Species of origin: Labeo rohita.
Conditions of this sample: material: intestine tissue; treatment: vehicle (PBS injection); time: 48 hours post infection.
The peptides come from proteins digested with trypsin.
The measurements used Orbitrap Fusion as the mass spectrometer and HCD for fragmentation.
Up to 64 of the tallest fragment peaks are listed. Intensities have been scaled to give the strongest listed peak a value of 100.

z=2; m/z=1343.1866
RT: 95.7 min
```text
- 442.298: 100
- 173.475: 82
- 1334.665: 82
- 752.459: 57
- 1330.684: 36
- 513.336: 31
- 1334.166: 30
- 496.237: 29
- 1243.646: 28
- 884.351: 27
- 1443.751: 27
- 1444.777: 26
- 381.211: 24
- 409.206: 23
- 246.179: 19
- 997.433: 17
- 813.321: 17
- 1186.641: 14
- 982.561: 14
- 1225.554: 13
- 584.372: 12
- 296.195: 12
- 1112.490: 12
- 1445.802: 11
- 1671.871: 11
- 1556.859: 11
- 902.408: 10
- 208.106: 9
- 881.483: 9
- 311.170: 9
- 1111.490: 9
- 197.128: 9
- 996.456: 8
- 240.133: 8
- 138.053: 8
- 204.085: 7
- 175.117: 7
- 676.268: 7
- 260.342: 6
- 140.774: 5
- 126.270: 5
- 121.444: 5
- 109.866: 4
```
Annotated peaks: 246.179 (y2 +VK), 442.298 (y4 +PV), 513.336 (y5 +A), 584.372 (y6 +A), 752.459 (y8 +PA), 982.561 (y10 +TE), 1186.641 (y12 +GF), 1243.646 (y13 +G), 1330.684 (y14 +S), 1443.751 (y15 +L), 1556.859 (y16 +I), 1671.871 (y17 +D), 208.106 (b2-H2O), 409.206 (b4-NH3), 496.237 (b5-NH3), 813.321 (b8-NH3), 884.351 (b9-NH3), 996.456 (b10-H2O), 997.433 (b10-NH3), 1111.490 (b11-H2O), 1225.554 (b12-NH3), 1334.166 (precursor-H2O 2+), 1334.665 (precursor-NH3 2+), 197.128 (internal-PV), 240.133 (internal-PAA), 296.195 (internal-PVV), 311.170 (internal-PAAA), 1112.490 (b11-H2O M+1)
Sequence: QPSLSSDDALDILSGGFTEPAAAPVVK (confidence 90%)
Chemical formula: C118H189N29O42
Theoretical neutral mass: 2684.3545 Da
Precursor error: +1.5 ppm
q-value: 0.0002
Neutral mass: 2684.359 Da
Stretches of unproven order: Q1-L10, G16-F17, T18-E19, P20-A21, P24-V25, V26-K27